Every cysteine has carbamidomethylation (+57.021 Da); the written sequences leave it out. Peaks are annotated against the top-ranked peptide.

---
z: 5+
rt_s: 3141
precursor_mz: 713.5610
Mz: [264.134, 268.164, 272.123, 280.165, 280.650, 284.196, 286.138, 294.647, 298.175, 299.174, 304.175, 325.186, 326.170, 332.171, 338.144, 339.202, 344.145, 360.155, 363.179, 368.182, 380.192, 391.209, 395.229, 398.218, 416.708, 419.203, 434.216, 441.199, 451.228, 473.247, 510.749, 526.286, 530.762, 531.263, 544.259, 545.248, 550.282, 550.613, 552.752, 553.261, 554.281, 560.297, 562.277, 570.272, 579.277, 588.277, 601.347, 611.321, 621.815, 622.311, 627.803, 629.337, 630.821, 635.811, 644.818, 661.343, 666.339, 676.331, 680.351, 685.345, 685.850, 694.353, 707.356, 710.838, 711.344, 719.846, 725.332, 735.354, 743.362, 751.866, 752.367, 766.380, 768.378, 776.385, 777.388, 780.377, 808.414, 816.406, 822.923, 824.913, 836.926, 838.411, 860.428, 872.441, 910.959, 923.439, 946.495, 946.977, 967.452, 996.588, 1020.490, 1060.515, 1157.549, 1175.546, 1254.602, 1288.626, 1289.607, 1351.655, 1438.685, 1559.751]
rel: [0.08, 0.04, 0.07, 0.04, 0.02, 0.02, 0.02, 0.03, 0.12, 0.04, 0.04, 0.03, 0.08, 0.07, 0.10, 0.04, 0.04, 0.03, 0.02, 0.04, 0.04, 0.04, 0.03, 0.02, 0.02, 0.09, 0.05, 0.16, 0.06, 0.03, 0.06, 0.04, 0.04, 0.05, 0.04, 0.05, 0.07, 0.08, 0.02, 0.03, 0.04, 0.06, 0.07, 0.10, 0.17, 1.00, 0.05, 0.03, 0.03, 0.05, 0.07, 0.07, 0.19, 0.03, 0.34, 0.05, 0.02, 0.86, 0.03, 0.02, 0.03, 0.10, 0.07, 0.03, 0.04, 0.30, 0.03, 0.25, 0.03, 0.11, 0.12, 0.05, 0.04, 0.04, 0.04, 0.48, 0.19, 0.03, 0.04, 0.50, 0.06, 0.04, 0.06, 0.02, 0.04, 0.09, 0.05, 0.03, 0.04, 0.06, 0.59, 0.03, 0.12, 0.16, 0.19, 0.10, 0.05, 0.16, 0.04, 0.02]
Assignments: y3 (363.18) | y4 (434.22) | y5 (562.28) | y6 (661.34) | y7 (808.41) | y8 (923.44) | y9 (1020.49) | y9^2+ (510.75) | y10 (1157.55) | y10^2+ (579.28) | y11 (1254.60) | y11^2+ (627.80) | y12 (1351.66) | y12^2+ (676.33) | y13 (1438.69) | y13^2+ (719.85) | y14^2+ (776.39) | y15^2+ (824.91) | y15^3+ (550.28) | y16^2+ (860.43) | y17^2+ (910.96) | b3 (338.14) | b4 (451.23) | b5^2+ (294.65) | b6 (735.35) | b6^2+ (368.18) | b7^2+ (416.71) | b8^2+ (473.25) | b9 (1060.52) | b9^2+ (530.76) | b10 (1175.55) | b11 (1288.63) | b11^2+ (644.82) | b15^2+ (836.93) | b16^2+ (872.44) | y5-17 (545.25) | y13-18^2+ (710.84) | y15-17^2+ (816.41) | b5-18 (570.27) | b11-18^2+ (635.81) | a6 (707.36) | int DGV (272.12) | int PLS-18 (280.17) | int IDG (286.14) | int PLS (298.18) | int PLD (326.17) | int PPH (332.17) | int LDD (344.15) | int PDF (360.16) | int HEL (380.19) | int PLSP (395.23) | int LHF (398.22) | int SPPH (419.20) | int PLDD (441.20) | int PLDDI (554.28) | int PLSPPH (629.34) | b9^2+ isotope (531.26) | y15^3+ isotope (550.61) | y13-18^2+ isotope (711.34)
Peptide matches:
#1 AHELHFPLDDIIDGVATAPLSPPHPDFVQAMGR (confidence 0.99)
Modified residues: none
Chemical formula: C161H243N43O47S
Theoretical neutral mass: 3562.7667 Da
Precursor neutral mass: 3562.769 Da
Residues whose order the peaks leave open: A1-E3, I12-V15, M31-R33

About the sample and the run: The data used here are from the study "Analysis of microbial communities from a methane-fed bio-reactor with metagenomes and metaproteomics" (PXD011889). The sample: organism: bioreactor microbial community (Methylocystis, Pseudoxanthomonas, Meiothermus); treatment: methane with selenate as electron acceptor. Digestion protease: trypsin. Spectra from Q Exactive Plus, fragmentation method HCD.